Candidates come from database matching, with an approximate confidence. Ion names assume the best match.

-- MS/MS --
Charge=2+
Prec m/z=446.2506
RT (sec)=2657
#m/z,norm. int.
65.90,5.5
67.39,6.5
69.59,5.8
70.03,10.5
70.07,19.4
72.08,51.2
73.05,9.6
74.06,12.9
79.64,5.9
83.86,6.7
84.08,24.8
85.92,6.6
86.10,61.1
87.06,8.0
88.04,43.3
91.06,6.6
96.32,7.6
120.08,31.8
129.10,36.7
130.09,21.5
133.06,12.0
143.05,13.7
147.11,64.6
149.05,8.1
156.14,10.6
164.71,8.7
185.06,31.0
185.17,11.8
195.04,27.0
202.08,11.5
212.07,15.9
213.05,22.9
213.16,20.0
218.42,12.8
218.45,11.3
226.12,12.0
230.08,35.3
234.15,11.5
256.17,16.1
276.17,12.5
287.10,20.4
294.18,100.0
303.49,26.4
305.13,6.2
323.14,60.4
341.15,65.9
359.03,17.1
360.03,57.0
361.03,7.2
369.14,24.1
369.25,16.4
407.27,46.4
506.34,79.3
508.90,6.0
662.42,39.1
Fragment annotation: 147.11 = y1, 294.18 = y2, 407.27 = y3, 506.34 = y4, 662.42 = y6, 230.08 = b2, 287.10 = b3, 129.10 = y1-H2O, 130.09 = y1-NH3, 276.17 = y2-H2O, 212.07 = b2-H2O, 213.05 = b2-NH3, 369.14 = b4-NH3, 88.04 = a1, 202.08 = a2, 185.17 = VL-CO internal, 213.16 = VL internal, 256.17 = GVV internal, 369.25 = GVVL internal, 72.08 = V immonium, 84.08 = K-NH3 immonium, 86.10 = L/I immonium, 87.06 = N immonium, 120.08 = F immonium
Peptide: DNGVVLFK
Confidence: near certain
Backbone bonds with an ion: 6 of 7; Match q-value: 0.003; Measured neutral mass: 890.487 Da

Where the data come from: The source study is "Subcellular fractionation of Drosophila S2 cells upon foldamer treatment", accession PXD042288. Sample organism: Drosophila melanogaster. Sample details: material: cultured cells; medium: Schneider's Drosophila medium; time: 48 h. Proteins were subjected to digestion with trypsin. The spectra come from Q Exactive HF, and fragmentation was by HCD.